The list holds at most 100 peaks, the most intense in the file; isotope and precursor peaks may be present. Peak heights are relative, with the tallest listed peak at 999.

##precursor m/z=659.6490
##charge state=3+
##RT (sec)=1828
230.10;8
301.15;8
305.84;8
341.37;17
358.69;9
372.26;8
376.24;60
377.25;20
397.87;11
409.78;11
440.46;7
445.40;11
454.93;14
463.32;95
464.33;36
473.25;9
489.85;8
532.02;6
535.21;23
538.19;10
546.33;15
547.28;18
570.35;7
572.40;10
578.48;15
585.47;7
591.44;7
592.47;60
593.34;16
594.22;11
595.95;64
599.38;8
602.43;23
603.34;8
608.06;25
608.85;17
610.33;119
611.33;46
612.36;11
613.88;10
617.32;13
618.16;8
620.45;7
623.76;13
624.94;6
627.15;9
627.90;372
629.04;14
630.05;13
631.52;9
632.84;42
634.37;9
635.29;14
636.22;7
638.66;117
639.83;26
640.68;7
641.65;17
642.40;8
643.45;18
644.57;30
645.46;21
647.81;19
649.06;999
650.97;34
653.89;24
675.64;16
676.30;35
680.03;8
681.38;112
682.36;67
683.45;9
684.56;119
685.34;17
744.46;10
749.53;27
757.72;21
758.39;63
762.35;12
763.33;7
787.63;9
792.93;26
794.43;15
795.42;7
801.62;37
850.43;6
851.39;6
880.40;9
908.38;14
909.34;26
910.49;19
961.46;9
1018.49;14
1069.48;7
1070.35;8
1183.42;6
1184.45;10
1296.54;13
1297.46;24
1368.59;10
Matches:
#1 [TMT6plex]-AATEC[Carbamidomethyl]M[Oxidation]C[Carbamidomethyl]NLAM[Oxidation]SK[TMT6plex] - 0.99
Calculated monoisotopic mass: 1975.9241 Da
Explained intensity: 50%
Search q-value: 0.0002
Neutral mass: 1975.925 Da
Order not fixed by the main ion series: A1-E4, C5-M6, C7-L9
Peak labels: y1 376.24 | y2 463.32 | y3 610.33 | y4 681.38 | b4 602.43 | b6 909.34 | b9^2 649.06 | b10^2 684.56 | b11^2 757.72 | b12^2 801.62 | precursor-H2O^3 653.89 | y1 isotope 377.25 | y2 isotope 464.33 | b4 isotope 603.34 | y3 isotope 611.33 | b6 isotope 910.49

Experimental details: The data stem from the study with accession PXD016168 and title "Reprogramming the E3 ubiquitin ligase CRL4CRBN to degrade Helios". Sample source (organism): Homo sapiens. Experimental condition: run type: fraction series; strain: Jurkat; material: cells; health: T-cell acute lymphoblastic leukemia cell line; time: 4 hours; tmt channels: vehicle (DMSO) x3, ALV1 1 µM, ALV2 1 µM; fraction: 5. Protein cleavage by trypsin. Instrument and fragmentation method: Orbitrap Fusion Lumos, CID. The fragment scans are low resolution (about ±0.5 m/z).